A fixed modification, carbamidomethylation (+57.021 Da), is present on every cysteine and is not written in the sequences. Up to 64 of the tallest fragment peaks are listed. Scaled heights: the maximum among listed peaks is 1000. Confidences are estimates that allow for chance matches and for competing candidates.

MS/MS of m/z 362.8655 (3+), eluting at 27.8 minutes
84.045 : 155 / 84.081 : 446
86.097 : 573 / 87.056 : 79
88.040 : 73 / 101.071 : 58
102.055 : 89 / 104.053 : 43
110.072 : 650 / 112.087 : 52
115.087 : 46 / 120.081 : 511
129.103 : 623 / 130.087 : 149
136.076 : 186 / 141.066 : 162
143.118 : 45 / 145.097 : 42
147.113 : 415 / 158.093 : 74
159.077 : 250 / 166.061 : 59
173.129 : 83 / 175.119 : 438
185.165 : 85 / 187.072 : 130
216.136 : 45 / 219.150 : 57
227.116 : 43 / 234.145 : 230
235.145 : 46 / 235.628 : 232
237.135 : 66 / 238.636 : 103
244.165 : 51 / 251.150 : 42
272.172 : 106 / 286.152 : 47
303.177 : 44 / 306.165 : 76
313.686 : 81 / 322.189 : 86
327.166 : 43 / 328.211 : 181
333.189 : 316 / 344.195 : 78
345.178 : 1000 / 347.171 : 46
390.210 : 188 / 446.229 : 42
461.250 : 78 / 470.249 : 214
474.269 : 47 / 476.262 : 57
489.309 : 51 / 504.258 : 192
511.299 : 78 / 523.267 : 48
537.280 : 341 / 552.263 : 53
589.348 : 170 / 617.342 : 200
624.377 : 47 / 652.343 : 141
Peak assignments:
175.12 y1
333.19 y3
470.25 y4
235.63 y4++
504.26 b4
617.34 b5
158.09 y1-NH3
227.12 b2-NH3
476.26 a4
589.35 a5
86.10 Imm-L/I
110.07 Imm-H
112.09 Imm-R-NH3
136.08 Imm-Y
Best candidate: SRPYLHGTR - 98%
Modifications: none
Bonds covered: 4 of 8
From protein: LIM domain-containing protein 1 (LIMD1, Q9UGP4)
Residues: 134-142
Species: Homo sapiens
Neutral mass: 1085.575 Da

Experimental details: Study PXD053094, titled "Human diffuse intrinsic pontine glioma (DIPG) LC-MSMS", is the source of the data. Sample source (organism): Homo sapiens. The study examines how H3.3K27M oncohistones drive CREB5/ID1 expression to sustain stem-like states in diffuse intrinsic pontine glioma cells, and how CREB5 cooperates with BRG1. Flag-tag immunoprecipitation coupled with mass spectrometry was used to identify interaction partners of a Flag-tagged bait, compared with an empty-vector control. Sample conditions: material: anti-Flag immunoprecipitate from whole-cell lysate; extract: Flag affinity pull-down, SDS-PAGE gel bands. Peptides were generated by digestion with trypsin. Instrument = Q Exactive HF; fragmentation = HCD.